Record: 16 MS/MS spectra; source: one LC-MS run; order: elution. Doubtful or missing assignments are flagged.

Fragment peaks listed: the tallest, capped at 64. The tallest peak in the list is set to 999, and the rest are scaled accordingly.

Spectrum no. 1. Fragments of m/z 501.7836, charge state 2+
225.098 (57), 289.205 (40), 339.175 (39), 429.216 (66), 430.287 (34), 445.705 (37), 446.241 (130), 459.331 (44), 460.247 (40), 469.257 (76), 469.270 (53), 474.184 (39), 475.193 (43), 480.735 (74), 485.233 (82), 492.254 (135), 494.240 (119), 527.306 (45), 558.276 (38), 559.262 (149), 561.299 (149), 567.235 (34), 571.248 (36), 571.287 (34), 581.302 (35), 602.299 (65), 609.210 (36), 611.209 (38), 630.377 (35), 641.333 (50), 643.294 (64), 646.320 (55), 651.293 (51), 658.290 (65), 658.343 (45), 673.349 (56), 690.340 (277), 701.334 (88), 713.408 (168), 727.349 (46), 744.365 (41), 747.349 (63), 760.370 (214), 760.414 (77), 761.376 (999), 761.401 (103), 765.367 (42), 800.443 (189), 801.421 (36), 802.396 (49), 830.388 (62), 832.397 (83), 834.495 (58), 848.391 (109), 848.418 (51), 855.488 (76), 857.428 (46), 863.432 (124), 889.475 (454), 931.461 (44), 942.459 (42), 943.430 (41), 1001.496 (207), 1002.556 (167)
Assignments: 561.299 [y5], 690.340 [y6 +E], 761.376 [y7 +A], 889.475 [y8 +K], 744.365 [y7-NH3], 1002.556 [p]
Peptide: LKAEGSEIR
P(correct): 75%
Neutral mass: 1001.553 Da

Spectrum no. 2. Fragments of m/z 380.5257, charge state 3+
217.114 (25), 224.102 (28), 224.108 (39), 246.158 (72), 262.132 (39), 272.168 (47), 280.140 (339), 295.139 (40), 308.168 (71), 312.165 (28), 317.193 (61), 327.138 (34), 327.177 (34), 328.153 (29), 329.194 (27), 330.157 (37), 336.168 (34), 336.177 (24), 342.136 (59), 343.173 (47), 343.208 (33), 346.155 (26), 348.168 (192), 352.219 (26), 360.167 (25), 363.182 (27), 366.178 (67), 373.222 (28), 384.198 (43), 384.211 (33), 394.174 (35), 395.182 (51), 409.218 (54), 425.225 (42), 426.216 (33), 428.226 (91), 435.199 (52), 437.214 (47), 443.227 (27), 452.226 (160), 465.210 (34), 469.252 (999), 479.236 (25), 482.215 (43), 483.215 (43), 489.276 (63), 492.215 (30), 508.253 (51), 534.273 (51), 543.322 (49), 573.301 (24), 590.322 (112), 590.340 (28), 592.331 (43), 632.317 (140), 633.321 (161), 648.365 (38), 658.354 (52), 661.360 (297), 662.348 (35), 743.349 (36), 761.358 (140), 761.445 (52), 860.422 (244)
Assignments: 272.168 [y2 +PR], 343.208 [y3 +A], 543.322 [y5 +VT], 658.354 [y6 +D], 308.168 [b3 +AHV], 482.215 [b4 +C(pam)]
Peptide: AHVC(pam)DVTAPR
P(correct): 45%
Neutral mass: 1138.555 Da

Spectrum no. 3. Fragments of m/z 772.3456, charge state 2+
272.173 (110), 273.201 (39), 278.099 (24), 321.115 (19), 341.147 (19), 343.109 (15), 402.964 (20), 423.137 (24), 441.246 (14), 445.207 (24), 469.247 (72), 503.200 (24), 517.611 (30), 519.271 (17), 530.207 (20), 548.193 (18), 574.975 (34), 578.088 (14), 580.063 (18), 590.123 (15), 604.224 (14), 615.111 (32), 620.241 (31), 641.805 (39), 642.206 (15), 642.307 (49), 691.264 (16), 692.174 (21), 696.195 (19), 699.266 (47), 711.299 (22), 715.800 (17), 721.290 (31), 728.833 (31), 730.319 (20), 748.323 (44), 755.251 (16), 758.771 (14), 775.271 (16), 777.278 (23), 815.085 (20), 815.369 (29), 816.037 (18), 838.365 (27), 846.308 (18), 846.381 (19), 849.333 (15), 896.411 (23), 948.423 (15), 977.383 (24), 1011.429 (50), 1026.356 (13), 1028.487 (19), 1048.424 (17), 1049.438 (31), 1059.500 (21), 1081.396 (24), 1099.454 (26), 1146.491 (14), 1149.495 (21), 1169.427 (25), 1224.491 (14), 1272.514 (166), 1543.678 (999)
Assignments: none
Peptide: unidentified
Neutral mass: 1542.677 Da

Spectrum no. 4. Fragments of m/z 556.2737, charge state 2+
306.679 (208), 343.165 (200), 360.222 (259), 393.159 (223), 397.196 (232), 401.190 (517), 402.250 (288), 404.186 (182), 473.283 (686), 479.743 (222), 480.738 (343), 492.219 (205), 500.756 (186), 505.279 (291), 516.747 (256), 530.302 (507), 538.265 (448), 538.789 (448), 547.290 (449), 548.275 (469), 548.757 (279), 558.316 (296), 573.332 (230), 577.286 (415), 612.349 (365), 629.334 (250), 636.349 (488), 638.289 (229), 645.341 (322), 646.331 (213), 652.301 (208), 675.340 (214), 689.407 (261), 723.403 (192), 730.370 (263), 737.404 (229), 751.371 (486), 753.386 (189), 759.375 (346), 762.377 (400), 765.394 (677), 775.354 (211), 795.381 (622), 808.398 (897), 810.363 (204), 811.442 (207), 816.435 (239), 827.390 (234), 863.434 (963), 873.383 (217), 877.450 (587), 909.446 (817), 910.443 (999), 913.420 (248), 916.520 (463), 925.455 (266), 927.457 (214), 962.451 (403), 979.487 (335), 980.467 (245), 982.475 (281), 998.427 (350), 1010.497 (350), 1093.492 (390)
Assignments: none
Peptide: none found
Neutral mass: 1110.533 Da

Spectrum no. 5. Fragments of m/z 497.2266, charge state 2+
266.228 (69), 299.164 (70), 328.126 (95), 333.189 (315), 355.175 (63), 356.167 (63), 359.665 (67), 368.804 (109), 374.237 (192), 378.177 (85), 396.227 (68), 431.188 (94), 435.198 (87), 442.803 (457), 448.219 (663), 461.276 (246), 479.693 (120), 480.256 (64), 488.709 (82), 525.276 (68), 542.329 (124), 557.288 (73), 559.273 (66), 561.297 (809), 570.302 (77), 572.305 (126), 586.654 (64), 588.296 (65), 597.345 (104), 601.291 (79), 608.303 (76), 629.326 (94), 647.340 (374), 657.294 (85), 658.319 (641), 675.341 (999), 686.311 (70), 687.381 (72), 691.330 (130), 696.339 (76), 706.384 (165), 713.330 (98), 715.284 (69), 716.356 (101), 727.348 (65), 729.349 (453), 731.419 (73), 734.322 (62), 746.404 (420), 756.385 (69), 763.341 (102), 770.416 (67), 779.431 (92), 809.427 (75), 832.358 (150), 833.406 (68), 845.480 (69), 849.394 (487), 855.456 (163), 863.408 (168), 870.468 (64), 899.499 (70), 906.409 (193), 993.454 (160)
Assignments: none
Peptide: unknown
Neutral mass: 992.439 Da

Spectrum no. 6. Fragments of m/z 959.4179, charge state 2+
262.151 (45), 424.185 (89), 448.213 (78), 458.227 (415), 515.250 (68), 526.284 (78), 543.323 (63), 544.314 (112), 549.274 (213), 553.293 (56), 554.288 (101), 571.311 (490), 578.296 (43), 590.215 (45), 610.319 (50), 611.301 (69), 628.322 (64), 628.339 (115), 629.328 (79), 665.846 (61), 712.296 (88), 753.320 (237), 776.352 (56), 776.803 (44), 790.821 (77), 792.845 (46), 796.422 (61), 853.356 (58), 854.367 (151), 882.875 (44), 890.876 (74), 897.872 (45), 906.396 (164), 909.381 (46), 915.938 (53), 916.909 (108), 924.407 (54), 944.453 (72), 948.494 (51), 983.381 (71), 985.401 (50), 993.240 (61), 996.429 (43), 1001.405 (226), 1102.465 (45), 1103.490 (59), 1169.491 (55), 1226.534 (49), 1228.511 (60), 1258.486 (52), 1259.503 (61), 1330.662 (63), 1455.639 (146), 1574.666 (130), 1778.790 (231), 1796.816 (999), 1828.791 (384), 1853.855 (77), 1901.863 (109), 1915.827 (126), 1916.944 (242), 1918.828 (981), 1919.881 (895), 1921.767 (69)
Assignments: none
Peptide: not identified
Neutral mass: 1916.821 Da

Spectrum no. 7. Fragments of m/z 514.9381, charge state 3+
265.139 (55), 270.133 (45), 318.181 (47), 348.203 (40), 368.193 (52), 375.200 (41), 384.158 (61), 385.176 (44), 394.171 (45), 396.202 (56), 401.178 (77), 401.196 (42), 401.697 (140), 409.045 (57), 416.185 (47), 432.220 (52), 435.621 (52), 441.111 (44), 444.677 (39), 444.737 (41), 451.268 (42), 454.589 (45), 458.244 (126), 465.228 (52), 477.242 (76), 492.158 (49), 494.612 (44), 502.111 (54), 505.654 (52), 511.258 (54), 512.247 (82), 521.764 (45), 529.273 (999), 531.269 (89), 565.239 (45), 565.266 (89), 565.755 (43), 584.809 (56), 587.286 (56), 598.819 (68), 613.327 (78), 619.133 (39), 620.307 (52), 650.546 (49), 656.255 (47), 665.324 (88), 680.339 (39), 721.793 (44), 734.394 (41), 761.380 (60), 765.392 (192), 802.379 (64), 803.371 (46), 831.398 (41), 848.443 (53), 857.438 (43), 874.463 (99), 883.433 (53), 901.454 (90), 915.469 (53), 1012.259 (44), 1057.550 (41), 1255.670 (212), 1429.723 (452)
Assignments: none
Peptide: unidentified
Neutral mass: 1541.792 Da

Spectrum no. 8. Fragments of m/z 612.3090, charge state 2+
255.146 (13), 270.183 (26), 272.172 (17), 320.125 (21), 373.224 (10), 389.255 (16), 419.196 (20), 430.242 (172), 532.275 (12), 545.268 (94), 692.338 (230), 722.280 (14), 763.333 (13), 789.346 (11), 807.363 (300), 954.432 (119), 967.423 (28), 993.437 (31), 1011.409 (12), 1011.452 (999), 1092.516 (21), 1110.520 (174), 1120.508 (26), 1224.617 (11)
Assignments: none
Peptide: none found
Neutral mass: 1222.603 Da

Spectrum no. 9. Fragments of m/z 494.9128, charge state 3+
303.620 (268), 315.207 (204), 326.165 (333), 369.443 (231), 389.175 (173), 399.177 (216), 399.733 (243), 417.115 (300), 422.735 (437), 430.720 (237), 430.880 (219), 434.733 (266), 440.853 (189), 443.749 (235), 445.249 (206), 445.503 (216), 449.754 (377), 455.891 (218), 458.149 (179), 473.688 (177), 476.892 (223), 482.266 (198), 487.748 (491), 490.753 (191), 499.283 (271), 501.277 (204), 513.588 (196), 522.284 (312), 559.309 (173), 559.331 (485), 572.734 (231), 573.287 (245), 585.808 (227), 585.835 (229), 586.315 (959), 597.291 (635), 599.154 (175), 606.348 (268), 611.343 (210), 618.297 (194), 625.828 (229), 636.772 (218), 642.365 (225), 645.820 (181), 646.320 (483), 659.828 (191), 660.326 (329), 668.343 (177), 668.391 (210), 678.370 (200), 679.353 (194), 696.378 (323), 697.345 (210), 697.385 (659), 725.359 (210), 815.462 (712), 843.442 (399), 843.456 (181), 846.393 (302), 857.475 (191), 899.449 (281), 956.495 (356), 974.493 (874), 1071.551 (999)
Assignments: none
Peptide: unknown
Neutral mass: 1481.717 Da

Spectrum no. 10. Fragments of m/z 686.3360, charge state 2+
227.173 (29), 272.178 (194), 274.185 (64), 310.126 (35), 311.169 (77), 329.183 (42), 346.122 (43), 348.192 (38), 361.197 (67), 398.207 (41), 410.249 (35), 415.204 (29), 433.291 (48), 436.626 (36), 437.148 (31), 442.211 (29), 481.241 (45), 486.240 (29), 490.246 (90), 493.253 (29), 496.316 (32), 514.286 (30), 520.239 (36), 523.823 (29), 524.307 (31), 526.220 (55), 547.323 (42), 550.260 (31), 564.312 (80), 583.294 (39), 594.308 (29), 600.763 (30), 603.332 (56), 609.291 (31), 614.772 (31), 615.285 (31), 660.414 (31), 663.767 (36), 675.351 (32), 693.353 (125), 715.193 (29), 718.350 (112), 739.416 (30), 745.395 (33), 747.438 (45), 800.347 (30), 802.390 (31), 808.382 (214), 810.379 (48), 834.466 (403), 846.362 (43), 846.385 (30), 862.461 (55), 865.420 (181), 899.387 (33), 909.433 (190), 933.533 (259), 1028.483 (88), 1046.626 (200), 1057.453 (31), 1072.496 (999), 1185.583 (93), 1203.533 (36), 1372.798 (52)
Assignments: 564.312 [y4], 693.353 [y5 +E], 808.382 [y6 +D], 909.433 [y7 +T], 1072.496 [y8 +Y], 1185.583 [y9 +I], 675.351 [y5-H2O], 272.178 [a2], 346.122 [internal TDE]
Peptide: WIYTDELEFR
P(correct): 98%
Elemental formula: C65H90N14O19
Precursor error: +4.9 ppm
Protein match: Rabankyrin-5 (ANKFY1, Q9P2R3)
Location: 120-129
Neutral mass: 1370.657 Da

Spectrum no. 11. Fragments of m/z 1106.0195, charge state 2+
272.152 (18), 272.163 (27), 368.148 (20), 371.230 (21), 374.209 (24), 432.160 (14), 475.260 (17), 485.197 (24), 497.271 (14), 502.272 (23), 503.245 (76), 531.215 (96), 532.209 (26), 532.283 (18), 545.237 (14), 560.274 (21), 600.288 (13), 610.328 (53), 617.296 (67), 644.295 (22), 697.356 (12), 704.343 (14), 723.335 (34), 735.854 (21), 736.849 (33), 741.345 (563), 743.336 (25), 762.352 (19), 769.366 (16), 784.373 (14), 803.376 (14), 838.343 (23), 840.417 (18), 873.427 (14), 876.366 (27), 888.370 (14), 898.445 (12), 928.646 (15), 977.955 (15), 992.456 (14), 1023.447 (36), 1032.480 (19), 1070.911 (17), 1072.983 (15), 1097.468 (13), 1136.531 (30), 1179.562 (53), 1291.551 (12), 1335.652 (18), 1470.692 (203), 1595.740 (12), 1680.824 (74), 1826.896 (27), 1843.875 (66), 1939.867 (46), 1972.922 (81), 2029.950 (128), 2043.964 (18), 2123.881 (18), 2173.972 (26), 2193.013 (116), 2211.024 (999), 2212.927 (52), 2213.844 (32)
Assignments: none
Peptide: no peptide assigned
Neutral mass: 2210.024 Da

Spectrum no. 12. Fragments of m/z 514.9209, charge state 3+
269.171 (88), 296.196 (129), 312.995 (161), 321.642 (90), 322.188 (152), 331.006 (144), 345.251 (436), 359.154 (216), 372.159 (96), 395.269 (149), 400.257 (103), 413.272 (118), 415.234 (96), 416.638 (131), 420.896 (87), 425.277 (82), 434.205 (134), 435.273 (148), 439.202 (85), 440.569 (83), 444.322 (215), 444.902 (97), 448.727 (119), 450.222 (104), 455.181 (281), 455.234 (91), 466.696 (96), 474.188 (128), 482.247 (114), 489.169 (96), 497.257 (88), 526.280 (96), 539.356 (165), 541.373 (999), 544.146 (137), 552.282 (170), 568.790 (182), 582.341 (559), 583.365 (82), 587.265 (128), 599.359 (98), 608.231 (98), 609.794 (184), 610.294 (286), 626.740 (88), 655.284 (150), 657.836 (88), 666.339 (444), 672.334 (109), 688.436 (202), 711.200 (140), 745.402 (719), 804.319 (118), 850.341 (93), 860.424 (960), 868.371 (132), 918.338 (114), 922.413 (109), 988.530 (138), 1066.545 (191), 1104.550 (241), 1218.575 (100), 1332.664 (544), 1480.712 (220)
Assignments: none
Peptide: no peptide assigned
Neutral mass: 1541.741 Da

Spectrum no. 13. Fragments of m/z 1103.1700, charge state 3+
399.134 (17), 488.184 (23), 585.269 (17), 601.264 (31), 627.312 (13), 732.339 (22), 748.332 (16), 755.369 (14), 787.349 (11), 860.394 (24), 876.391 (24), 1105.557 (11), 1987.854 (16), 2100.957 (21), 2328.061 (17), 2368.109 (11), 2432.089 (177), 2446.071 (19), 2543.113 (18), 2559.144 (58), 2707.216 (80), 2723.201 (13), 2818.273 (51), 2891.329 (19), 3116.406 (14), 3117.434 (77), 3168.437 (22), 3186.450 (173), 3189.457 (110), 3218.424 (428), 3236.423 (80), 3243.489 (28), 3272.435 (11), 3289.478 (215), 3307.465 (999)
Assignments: 2723.201 [y21], 585.269 [b5], 732.339 [b6 +F], 2559.144 [y20-NH3], 3116.406 [b25-NH3]
Peptide: QFPPDFRDQEAM(ox)QM(ox)VPKFC(pam)FPFDVER
P(correct): 30%
Runners-up: ANLTDM(ox)ESGSSNAMNMNVQHEREDKNIQK 10%
Another sequence also explains some of the peaks.
Neutral mass: 3306.488 Da

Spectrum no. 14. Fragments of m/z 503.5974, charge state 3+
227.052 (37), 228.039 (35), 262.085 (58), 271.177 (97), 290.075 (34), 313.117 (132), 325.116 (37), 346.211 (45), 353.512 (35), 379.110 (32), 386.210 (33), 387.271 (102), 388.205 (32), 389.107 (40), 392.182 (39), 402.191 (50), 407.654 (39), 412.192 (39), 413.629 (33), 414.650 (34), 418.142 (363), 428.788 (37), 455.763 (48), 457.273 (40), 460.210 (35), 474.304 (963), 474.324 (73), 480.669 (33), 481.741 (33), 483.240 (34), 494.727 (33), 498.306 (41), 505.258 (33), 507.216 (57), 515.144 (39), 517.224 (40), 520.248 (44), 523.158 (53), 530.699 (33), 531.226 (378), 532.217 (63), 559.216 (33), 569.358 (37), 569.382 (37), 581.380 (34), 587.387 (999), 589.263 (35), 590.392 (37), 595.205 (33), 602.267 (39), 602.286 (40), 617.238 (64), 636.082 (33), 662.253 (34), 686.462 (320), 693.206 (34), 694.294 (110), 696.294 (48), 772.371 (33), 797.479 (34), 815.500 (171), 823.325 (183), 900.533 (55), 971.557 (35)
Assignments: none
Peptide: unidentified
Neutral mass: 1507.770 Da

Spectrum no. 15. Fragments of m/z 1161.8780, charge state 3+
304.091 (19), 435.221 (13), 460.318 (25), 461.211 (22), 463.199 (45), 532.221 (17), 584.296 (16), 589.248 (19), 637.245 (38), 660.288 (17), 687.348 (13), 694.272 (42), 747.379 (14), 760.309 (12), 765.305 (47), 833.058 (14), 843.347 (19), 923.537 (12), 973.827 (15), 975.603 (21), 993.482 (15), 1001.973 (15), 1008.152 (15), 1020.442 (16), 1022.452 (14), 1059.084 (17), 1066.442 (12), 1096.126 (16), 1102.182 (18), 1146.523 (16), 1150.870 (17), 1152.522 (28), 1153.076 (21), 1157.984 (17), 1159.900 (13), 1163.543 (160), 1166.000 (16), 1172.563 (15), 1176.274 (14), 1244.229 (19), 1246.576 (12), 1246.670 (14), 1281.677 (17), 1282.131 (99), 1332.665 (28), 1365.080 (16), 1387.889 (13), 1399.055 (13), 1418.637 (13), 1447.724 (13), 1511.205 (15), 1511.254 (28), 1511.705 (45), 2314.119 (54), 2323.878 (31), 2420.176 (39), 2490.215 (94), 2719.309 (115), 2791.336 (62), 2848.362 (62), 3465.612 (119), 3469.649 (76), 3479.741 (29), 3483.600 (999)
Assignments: none
Peptide: unassigned
Neutral mass: 3482.612 Da

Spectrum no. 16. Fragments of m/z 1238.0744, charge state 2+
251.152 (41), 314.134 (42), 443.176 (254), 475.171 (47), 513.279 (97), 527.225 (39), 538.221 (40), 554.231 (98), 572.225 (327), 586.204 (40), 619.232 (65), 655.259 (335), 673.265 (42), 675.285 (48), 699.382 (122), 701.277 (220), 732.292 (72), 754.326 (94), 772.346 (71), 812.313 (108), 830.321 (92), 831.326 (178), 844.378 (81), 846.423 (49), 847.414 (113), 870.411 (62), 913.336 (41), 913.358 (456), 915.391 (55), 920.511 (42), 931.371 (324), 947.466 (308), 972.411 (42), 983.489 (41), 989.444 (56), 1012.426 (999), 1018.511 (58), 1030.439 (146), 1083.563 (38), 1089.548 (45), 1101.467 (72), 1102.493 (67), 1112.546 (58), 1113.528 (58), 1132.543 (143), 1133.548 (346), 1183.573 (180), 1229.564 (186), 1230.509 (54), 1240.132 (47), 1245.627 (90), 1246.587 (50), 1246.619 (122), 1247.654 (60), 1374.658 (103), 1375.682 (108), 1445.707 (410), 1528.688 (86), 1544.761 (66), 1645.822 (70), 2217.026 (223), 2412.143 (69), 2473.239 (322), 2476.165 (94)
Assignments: none
Peptide: no confident match
Neutral mass: 2474.134 Da

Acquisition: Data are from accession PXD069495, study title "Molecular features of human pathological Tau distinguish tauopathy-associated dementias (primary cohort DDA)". The sample is from Homo sapiens. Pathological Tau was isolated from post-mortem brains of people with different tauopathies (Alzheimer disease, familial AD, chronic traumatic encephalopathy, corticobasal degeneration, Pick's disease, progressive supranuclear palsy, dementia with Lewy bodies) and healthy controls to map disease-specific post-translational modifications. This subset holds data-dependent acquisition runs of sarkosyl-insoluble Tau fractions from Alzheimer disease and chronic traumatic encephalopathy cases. Cortex homogenised, sarkosyl-insoluble fraction isolated by ultracentrifugation, FASP trypsin digestion with acrylamide alkylation, C18 desalting; nanoElute C18 90 min gradient on timsTOF Pro in DDA-PASEF mode. The sample: material: cerebral cortex; clinical group: chronic traumatic encephalopathy; extract: sarkosyl-insoluble fraction. The peptides result from digestion with trypsin. Measured on timsTOF Pro.